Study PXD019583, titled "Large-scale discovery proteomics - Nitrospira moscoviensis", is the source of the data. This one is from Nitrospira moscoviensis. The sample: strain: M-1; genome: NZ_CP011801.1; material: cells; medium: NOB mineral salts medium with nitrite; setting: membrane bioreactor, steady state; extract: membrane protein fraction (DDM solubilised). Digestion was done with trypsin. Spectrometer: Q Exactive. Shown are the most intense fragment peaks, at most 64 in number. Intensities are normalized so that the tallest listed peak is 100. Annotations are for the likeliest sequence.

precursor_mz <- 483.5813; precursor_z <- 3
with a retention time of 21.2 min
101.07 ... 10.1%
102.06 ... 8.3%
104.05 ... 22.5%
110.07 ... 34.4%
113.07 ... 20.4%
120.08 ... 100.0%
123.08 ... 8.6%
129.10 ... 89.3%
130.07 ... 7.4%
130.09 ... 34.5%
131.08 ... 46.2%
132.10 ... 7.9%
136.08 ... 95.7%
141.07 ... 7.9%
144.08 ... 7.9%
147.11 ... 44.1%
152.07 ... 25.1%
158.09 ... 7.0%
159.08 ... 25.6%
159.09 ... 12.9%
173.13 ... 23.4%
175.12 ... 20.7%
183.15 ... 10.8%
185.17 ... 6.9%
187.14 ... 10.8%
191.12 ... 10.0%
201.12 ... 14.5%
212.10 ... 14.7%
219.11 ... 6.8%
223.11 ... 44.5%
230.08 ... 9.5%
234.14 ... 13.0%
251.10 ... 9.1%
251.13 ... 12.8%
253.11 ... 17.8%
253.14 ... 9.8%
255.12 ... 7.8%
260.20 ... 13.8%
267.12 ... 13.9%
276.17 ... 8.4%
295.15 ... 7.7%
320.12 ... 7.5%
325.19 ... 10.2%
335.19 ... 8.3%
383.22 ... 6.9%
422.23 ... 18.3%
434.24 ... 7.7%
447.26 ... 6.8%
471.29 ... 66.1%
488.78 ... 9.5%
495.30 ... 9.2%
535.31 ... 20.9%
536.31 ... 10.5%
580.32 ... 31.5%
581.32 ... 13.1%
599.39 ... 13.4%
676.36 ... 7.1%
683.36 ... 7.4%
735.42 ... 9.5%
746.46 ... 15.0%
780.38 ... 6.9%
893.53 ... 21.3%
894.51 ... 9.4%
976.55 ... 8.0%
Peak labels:
- 147.11: y1 +K
- 260.20: y2 +L
- 471.29: y4 +PN
- 599.39: y5 +K
- 746.46: y6 +F
- 893.53: y7 +F
- 447.26: y7^2
- 159.08: b2 +AS
- 129.10: y1-H2O
- 130.09: y1-NH3
- 141.07: b2-H2O
- 131.08: a2
- 212.10: internal PN
- 223.11: internal SY-CO
- 251.10: internal SY
- 276.17: internal FK
- 325.19: internal PNL
- 104.05: imm(M)
- 120.08: imm(F)
- 136.08: imm(Y)
Candidate peptides: {"ASSYM(ox)FFKPNLK": 0.99}
Molecular formula: C68H101N15O18S; Calculated monoisotopic mass: 1447.7170 Da; Share of listed intensity explained: 56%; Cleavages seen: 7 of 11; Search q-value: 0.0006; Protein: Lipoprotein (NITMOv2_2289, A0A0K2GCM1); Observed mass: 1447.722 Da; Residues the ladder does not order: A1-S2, S3-M5, P9-N10